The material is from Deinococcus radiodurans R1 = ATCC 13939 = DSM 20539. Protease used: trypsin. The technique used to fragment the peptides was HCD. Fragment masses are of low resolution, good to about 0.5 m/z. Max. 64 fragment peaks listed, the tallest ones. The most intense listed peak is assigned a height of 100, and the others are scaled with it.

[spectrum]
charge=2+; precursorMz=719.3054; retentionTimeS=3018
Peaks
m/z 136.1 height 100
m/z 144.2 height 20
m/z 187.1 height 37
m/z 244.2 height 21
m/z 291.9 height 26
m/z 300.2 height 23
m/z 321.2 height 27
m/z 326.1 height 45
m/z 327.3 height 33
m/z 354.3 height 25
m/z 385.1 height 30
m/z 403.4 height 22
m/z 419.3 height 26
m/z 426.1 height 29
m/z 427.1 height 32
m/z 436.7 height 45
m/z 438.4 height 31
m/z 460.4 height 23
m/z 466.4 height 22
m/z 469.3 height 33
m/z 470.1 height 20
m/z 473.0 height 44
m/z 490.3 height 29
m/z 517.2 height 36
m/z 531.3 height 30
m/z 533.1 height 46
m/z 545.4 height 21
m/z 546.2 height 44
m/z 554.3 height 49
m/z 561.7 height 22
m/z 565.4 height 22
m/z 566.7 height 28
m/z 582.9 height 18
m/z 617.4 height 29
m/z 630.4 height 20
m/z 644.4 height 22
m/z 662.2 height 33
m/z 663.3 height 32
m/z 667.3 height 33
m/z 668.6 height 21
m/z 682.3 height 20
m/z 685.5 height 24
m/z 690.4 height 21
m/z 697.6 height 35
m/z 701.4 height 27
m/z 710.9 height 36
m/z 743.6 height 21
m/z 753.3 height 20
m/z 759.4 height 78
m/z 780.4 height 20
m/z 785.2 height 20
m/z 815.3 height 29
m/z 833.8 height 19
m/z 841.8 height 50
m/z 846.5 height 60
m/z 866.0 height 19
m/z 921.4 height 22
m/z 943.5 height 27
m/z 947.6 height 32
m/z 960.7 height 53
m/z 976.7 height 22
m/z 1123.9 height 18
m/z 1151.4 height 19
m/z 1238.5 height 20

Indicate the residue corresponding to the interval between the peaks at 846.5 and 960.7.
It works out to 114.2, which fits asparagine (N) (residue mass 114.0).

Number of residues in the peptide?
A total of 12 residues.

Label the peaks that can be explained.
immonium Y at 136.1, b4-H2O at 460.4, y4 at 533.1, y5-H2O at 644.4, y5 at 662.2, y6 at 759.4, y7 at 846.5, y8-NH3 at 943.5, y8 at 960.7, y10 at 1238.5

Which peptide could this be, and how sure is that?
QADYNSPEGWDR
ID confidence: secure, 99%

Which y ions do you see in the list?
y4, y5, y6, y7, y8 and y10.